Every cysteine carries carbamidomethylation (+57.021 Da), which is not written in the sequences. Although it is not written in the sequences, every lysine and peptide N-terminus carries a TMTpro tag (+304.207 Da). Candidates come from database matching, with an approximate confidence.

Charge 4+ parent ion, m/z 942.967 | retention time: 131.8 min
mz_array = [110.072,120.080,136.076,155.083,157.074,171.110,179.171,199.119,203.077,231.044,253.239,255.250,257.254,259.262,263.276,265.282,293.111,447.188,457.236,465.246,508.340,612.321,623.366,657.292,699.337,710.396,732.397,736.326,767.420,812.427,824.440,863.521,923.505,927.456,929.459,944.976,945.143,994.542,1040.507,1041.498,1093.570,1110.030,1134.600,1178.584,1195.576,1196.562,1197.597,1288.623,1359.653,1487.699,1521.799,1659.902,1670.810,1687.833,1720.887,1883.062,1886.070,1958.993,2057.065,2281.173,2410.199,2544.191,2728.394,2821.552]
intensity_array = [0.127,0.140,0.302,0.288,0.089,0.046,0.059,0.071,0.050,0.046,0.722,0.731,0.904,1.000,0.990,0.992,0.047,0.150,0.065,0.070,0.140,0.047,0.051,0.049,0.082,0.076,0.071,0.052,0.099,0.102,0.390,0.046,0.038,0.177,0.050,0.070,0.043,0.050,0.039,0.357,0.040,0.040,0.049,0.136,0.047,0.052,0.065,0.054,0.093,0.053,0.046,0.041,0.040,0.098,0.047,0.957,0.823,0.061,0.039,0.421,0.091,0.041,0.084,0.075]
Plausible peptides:
  CFSIDNPGYEPEVVAVHPGGDMVAVGGSDGK (almost certain)
Modifications: only the fixed ones; Calculated monoisotopic mass: 3767.8420 Da; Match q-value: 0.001; Source protein: WD repeat-containing protein 1 (Wdr1, A0A9J7EYX9); Species: Cricetulus griseus; Measured neutral mass: 3767.839 Da; Stretches of unproven order: P7-G8, Y9-E10, P11-V14, A15-V16, P18-V23, G30-K31
Peak annotations:
ion	m/z
immonium H	110.072
immonium F	120.080
immonium Y	136.076
internal-PGYE	447.188
b1	465.246
y2	508.340
b2	612.321
y3	623.366
b3	699.337
y4	710.396
y5	767.420
b4	812.427
y6	824.440
y7	923.505
b5	927.456
y17 2+	929.459
y8	994.542
b6	1041.498
b17 2+	1110.030
b19-NH3 2+	1178.584
b8	1195.576
y22-NH3 2+	1197.597
b10	1487.699
y15-NH3	1670.810
y15	1687.833
y25	2728.394

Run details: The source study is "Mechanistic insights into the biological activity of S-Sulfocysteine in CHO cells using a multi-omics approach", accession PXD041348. Biological source: Cricetulus griseus. Conditions of this sample: run type: fraction series; strain: CHO-K1 GS; material: cells; extract: tryptic peptides, high pH reversed-phase fraction; fraction: fraction 3. The sample was digested using trypsin. Measured on timsTOF Pro.